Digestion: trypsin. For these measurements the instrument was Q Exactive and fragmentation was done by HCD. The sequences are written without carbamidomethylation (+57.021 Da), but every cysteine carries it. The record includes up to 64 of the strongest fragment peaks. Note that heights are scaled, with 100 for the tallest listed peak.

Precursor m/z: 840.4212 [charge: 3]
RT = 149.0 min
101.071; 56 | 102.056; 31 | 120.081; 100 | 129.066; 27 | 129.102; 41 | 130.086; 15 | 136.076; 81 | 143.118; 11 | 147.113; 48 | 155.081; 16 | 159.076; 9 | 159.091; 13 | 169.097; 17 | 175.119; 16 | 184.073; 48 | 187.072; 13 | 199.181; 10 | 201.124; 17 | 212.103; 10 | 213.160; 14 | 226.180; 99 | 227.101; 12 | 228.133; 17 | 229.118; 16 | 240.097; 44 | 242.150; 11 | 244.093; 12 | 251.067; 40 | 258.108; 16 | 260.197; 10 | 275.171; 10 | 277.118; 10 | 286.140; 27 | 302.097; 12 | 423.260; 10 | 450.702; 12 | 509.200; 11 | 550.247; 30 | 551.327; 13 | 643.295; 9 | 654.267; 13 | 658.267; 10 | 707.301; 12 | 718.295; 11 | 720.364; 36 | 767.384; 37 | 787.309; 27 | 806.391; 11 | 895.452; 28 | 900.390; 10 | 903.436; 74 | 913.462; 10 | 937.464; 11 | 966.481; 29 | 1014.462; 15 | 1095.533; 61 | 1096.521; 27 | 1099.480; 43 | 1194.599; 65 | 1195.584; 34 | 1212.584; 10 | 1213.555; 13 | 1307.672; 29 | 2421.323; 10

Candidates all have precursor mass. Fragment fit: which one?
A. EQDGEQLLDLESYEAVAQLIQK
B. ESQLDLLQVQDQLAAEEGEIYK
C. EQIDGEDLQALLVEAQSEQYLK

Candidate C, EQIDGEDLQALLVEAQSEQYLK.

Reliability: almost certain, 99%
Peaks accounted for: 101.071 (immonium Q), 102.056 (a1), 129.102 (y1-H2O), 130.086 (y1-NH3), 136.076 (immonium Y), 147.113 (y1), 240.097 (b2-H2O), 258.108 (b2), 260.197 (y2), 286.140 (int IDG), 302.097 (int DGE), 423.260 (y3), 551.327 (y4), 654.267 (b6-H2O), 767.384 (y6), 787.309 (b7), 895.452 (y7), 900.390 (b8), 966.481 (y8), 1095.533 (y9), 1099.480 (b10), 1194.599 (y10), 1195.584 (y21^2), 1212.584 (b11), 1307.672 (y11)